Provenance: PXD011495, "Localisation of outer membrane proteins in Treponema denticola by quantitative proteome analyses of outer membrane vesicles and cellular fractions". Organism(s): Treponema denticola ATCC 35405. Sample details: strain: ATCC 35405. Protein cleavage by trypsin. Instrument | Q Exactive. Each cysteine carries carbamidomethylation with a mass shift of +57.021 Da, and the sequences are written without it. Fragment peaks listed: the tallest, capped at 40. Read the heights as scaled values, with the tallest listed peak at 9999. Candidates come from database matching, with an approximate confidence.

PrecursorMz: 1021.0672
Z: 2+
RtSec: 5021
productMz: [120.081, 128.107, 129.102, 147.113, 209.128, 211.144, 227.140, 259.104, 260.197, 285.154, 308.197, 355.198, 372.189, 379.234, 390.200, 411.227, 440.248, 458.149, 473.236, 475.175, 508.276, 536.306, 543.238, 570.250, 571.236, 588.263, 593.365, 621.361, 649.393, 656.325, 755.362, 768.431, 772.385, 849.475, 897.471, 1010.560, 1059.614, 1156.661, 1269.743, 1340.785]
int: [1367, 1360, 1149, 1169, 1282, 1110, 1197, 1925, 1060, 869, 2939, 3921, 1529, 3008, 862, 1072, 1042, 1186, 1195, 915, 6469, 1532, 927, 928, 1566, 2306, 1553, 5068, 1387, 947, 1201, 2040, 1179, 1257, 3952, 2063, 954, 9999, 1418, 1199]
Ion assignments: 147.11: y1 | 260.20: y2 | 536.31: y4 | 649.39: y5 | 849.48: y7 | 1059.61: y9 | 1156.66: y10 | 1269.74: y11 | 1340.79: y12 | 475.18: b5 | 588.26: b6 | 772.39: b8 | 129.10: y1-H2O | 458.15: b5-NH3 | 570.25: b6-H2O | 571.24: b6-NH3 | 755.36: b8-NH3 | 259.10: int(SGN) | 285.15: int(GNL) | 308.20: int(LPP) | 372.19: int(SGNL) | 379.23: int(ALPP) | 390.20: int(EIF) | 411.23: int(PIAE) | 508.28: int(PPIAE) | 621.36: int(PPIAEI) | 120.08: immonium F
Best hit: DTSGNLLALPPIAEIFELK
Confidence: 99%
Chemical formula: C94H153N21O29 | Precursor mass error: +2.7 ppm | Protein match: Branched-chain amino acid ABC transporter, permease protein (TDE_0953, Q73P46) | Taxon: Treponema denticola | Measured neutral mass: 2040.120 Da | Order not shown by the fragments: D1-N5, P11-I12, A13-E14, F16-E17